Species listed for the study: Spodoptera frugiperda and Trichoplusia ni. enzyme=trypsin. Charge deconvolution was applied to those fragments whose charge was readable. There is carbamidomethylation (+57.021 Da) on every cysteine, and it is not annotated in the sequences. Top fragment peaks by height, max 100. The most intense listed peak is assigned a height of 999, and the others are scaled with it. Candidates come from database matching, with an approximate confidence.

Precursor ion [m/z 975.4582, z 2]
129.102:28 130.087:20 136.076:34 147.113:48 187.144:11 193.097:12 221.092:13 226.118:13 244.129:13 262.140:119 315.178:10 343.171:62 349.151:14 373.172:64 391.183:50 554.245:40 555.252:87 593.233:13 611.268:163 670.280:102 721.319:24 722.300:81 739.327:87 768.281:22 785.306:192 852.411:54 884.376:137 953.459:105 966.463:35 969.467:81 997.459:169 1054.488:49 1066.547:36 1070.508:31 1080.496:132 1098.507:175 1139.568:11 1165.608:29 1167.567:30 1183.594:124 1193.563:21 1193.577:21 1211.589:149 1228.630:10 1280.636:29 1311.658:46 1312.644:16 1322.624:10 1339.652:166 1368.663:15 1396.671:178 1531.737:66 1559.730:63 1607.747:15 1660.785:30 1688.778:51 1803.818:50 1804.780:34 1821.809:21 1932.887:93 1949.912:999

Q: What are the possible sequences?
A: RGEPDDDVITIQGYEDK, probability 99%

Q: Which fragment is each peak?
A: y1-H2O 129.10, y1-NH3 130.09, imm Y 136.08, y1 147.11, internal GY-CO 193.10, internal GY 221.09, y2-H2O 244.13, y2 262.14, a3 315.18, b3 343.17, internal QGY 349.15, y3-H2O 373.17, y3 391.18, y4 554.25, b5 555.25, y5 611.27, b6 670.28, y6-H2O 721.32, y6-NH3 722.30, y6 739.33, b7-NH3 768.28, b7 785.31, y7 852.41, b8 884.38, y8 953.46, a9 969.47, b9 997.46, y9 1066.55, a10 1070.51, b10-H2O 1080.50, b10 1098.51, y10 1165.61, a11 1183.59, b11-H2O 1193.58, b11 1211.59, y11 1280.64, a12 1311.66, b12-NH3 1322.62, b12 1339.65, b13 1396.67, a14 1531.74, b14 1559.73, y14 1607.75, a15 1660.79, b15 1688.78, b16 1803.82, parent 1949.91

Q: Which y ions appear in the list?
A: y1, y2, y3, y4, y5, y6, y7, y8, y9, y10, y11 and y14.

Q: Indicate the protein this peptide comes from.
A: Vigilin-like (LOC113506981, A0A7E5WZK8, Trichoplusia ni), residues 1067 to 1083.

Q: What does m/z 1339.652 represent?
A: The signal at m/z 1339.652 is annotated b12: the first 12 residues (RGEPDDDVITIQ), charge 1+.